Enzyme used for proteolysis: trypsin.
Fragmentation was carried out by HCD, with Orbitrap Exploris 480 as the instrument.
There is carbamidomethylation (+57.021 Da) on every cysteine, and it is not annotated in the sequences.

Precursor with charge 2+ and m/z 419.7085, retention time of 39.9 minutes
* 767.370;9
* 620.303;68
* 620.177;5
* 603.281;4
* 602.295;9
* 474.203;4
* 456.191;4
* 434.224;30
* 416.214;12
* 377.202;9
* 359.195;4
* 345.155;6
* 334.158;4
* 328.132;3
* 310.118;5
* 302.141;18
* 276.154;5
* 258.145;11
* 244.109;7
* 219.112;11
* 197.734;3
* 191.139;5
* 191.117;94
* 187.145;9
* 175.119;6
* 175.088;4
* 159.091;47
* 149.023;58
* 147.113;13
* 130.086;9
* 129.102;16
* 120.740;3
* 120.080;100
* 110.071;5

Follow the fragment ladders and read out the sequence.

The precursor sits at m/z 419.7085 with charge 2+, so the neutral mass is 837.402 Da.

y series, reading in from the C-terminus, initial value water plus a proton (19.018):
y1 147.113: +128.095 = K
y2 276.154: +129.041 = E
y3 377.202: +101.048 = T
y4 434.224: +57.022 = G
y5 620.303: +186.079 = W
y6 767.370: +147.067 = F
Last y ion to MH+: 71.04 = A

With a calculated mass of 837.402 Da, AFWGTEK is the matched peptide.

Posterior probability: 0.99
Annotation: 120.080: imm. F, 129.102: y1-H2O, 130.086: y1-NH3, 147.113: y1, 159.091: imm. W, 191.117: a2, 219.112: b2, 244.109: int. WG, 258.145: y2-H2O, 276.154: y2, 302.141: y5-NH3²⁺, 345.155: int. WGT, 359.195: y3-H2O, 377.202: y3, 416.214: y4-H2O, 434.224: y4, 602.295: y5-H2O, 603.281: y5-NH3, 620.303: y5, 767.370: y6